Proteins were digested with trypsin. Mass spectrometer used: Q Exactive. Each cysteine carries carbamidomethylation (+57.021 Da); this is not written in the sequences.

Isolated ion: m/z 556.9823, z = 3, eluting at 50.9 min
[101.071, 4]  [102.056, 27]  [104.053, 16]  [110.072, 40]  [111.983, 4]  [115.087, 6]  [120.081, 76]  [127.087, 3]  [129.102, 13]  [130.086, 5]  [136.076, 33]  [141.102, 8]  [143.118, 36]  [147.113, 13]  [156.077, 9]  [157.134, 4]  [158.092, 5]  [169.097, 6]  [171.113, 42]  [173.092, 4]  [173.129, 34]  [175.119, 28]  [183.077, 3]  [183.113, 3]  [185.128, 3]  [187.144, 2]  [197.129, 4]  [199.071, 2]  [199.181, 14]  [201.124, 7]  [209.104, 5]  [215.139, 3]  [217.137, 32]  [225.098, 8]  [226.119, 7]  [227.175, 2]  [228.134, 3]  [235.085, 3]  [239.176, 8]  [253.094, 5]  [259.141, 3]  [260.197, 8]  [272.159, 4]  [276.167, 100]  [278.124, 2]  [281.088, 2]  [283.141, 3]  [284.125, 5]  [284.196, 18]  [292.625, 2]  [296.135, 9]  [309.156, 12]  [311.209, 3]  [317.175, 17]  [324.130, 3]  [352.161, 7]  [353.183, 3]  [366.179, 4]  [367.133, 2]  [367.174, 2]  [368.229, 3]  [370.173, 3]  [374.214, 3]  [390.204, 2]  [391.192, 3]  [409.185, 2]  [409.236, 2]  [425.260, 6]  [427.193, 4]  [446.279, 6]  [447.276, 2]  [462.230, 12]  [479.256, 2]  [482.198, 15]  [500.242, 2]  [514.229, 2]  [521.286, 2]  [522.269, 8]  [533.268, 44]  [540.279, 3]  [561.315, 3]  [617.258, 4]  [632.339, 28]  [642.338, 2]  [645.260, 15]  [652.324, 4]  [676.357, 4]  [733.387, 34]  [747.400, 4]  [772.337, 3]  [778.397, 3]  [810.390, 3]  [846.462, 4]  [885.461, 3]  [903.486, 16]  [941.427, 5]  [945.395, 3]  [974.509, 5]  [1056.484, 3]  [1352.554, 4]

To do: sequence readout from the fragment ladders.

The precursor ion at m/z 556.9823 carries charge 3+, so its neutral mass is 1667.925 Da.

Series: y; read from: C-terminus; start: water plus a proton (19.018):
y1 175.119: +156.101 = R
y2 276.167: +101.048 = T
y3 391.192: +115.025 = D
y4 462.230: +71.038 = A
y5 533.268: +71.038 = A
y6 632.339: +99.071 = V
y7 733.387: +101.048 = T
y8 846.462: +113.075 = L/I
y9 903.486: +57.024 = G
y10 974.509: +71.023 = A
Interval from the last y ion to the full peptide (MH+): 694.42 = residues left unassigned

b ions in order from the N-terminus, measured from a proton (1.007):
b2 171.113: +170.106 = possibly A + V, or G + L/I
b3 284.196: +113.083 = L/I

Across the two ladders, b 284.196 to the complement of y 974.509: 411.23 = residues left unassigned

Together the steps give (170.106 Da)L(411.23 Da)AGLTVAADTR, with each open stretch written as its mass. Any L could be I.

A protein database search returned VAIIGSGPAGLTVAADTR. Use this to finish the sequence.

Gap 170.106 -> VA (170.106)
Gap 411.23 -> IGSGP (411.212)
The peptide's calculated mass is 1667.921 Da.

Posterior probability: 0.99
What each peak is: [(143.12, "a2"), (158.09, "y1-17"), (171.11, "b2"), (175.12, "y1"), (226.12, "int GPA"), (259.14, "y2-17"), (272.16, "int GLT"), (276.17, "y2"), (283.14, "int GPAG"), (284.20, "b3"), (391.19, "y3"), (462.23, "y4"), (479.26, "y10-17^2"), (533.27, "y5"), (632.34, "y6"), (733.39, "y7"), (846.46, "y8"), (903.49, "y9"), (974.51, "y10")]